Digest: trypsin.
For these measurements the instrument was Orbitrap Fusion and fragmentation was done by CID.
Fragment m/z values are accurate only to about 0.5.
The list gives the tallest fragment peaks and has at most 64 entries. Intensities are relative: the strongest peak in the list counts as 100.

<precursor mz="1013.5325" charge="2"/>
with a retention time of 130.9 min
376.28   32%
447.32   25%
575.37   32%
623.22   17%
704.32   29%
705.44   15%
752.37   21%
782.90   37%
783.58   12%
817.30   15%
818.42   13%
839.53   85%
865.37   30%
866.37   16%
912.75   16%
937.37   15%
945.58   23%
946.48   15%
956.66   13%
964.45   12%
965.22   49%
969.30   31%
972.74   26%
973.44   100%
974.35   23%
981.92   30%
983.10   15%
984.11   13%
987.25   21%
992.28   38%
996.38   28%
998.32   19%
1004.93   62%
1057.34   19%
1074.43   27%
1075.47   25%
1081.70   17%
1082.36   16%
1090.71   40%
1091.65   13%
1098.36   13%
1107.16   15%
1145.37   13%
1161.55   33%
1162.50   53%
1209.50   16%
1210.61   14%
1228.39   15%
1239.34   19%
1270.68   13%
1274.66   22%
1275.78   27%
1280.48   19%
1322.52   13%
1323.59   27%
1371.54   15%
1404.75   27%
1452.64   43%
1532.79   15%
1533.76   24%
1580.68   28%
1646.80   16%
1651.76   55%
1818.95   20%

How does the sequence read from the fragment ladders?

With a charge of 2+, the precursor at m/z 1013.5325 amounts to 2025.050 Da as a neutral molecule.

Here is the y series, read from the C-terminus and starting from water plus a proton (19.018):
y1 376.28: +357.26 = K(+229.16)
y2 447.32: +71.04 = A
y3 575.37: +128.05 = Q
y4 704.32: +128.95 = E
y6 945.58: +241.26 = possibly L/I + Q (order not shown)
y7 1074.43: +128.85 = E
y8 1161.55: +87.12 = S
y9 1274.66: +113.11 = L/I
y11 1532.79: +258.13 = a mass that would fit E + E
The last y ion falls 493.27 short of MH+, which corresponds to residues not identified by this step

b ladder, read from the N-terminal end, beginning with a proton (1.007):
b 623.22: +622.21 = residues not identified by this step
b 752.37: +129.15 = E
b 865.37: +113.00 = L/I
b 1209.50: +344.13 = residues not identified by this step
b 1322.52: +113.02 = L/I

b 623.22 plus y 1532.79 differs from the neutral mass plus two protons by 128.94 = E
b 1209.50 plus y 945.58 differs from the neutral mass plus two protons by 128.01 = Q

These steps get as far as <493.27>EELSEQLEQAK[TMT6plex], leaving the gaps open. I and L are not distinguished.

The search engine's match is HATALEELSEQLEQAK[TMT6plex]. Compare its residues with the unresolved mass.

493.27 Da is HATAL, whose residues add up to 493.265.
Calculated mass 2025.058 Da; observed 2025.050 Da.

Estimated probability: 99%
Annotated peaks:
- 1004.93: parent-H2O++
- 1161.55: y8
- 376.28: y1
- 575.37: y3
- 865.37: b8
- 704.32: y4
- 1074.43: y7
- 447.32: y2
- 945.58: y6
- 1274.66: y9
- 752.37: b7
- 623.22: b6
- 1209.50: b11
- 866.37: b8 isotope
- 946.48: y6 isotope
- 1532.79: y11
- 705.44: y4 isotope
- 1210.61: b11 isotope
- 1322.52: b12